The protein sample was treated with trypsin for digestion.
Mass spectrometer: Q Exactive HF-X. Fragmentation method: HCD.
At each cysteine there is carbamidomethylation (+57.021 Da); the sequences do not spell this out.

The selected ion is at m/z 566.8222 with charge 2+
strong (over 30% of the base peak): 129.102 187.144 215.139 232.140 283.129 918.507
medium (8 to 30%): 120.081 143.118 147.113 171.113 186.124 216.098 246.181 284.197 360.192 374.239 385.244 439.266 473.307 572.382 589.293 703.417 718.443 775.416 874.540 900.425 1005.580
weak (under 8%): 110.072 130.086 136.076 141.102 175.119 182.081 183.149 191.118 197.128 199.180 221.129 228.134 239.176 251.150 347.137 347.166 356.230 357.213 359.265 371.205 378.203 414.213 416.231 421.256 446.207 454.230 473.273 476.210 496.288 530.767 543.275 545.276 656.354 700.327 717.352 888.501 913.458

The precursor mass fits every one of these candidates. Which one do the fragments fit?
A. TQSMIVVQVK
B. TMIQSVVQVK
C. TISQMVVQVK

C
The matched b and y ions number 5 for A, 5 for B and 8 for C.

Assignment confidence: almost certain
Matched peaks:
m/z 129.102: y1-H2O
m/z 130.086: y1-NH3
m/z 147.113: y1
m/z 187.144: a2
m/z 197.128: b2-H2O
m/z 215.139: b2
m/z 246.181: y2
m/z 347.137: int SQM
m/z 356.230: y3-H2O
m/z 357.213: y3-NH3
m/z 374.239: y3
m/z 446.207: int SQMV
m/z 473.307: y4
m/z 572.382: y5
m/z 703.417: y6
m/z 918.507: y8
Another precursor seems to contribute: KMGVPYVIVK (2+, m/z 567.34): y3 359.265, b4 416.231, b7 775.416, y8 874.540, b8 888.501, y9 1005.580